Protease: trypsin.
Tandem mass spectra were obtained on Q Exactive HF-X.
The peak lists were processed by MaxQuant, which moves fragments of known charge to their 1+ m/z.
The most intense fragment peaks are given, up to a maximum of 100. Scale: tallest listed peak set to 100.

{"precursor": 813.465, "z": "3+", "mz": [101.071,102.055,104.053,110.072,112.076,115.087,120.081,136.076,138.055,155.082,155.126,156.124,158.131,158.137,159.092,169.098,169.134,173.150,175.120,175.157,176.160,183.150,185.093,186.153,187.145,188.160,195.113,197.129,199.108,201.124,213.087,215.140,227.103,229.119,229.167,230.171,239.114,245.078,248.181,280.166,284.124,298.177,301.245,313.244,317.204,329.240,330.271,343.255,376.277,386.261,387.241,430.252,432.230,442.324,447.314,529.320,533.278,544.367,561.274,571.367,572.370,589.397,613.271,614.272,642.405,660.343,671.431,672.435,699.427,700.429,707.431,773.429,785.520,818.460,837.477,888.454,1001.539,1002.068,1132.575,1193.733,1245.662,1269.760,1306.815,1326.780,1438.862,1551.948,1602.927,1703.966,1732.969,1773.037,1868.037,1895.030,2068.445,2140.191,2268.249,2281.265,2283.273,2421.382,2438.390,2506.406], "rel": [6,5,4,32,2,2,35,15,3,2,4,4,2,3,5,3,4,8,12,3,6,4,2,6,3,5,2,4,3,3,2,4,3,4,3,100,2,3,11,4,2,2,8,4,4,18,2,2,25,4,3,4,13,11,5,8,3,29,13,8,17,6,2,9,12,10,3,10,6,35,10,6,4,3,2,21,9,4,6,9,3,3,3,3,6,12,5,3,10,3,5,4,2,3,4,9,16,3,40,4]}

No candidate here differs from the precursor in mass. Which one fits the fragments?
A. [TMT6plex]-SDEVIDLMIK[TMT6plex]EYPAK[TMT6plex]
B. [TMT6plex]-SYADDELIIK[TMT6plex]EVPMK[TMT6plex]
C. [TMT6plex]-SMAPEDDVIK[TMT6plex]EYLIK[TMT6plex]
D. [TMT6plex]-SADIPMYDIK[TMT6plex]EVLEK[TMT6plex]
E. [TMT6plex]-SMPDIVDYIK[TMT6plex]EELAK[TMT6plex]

Result: A, [TMT6plex]-SDEVIDLMIK[TMT6plex]EYPAK[TMT6plex]. b and y ion matches: 17 for A, 3 for B, 2 for C, 2 for D and 3 for E.

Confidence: very strong
Peak annotations: {"102.055": "immonium E", "104.053": "immonium M", "136.076": "immonium Y", "230.171": "intact tag", "317.204": "b1", "376.277": "y1", "432.230": "b2", "447.314": "y2", "533.278": "a3", "544.367": "y3", "561.274": "b3", "660.343": "b4", "707.431": "y4", "773.429": "b5", "818.460": "y5-H2O", "888.454": "b6", "1001.539": "b7", "1132.575": "b8", "1193.733": "y6", "1245.662": "b9", "1306.815": "y7", "1602.927": "b10", "1895.030": "b12", "2438.390": "prec"}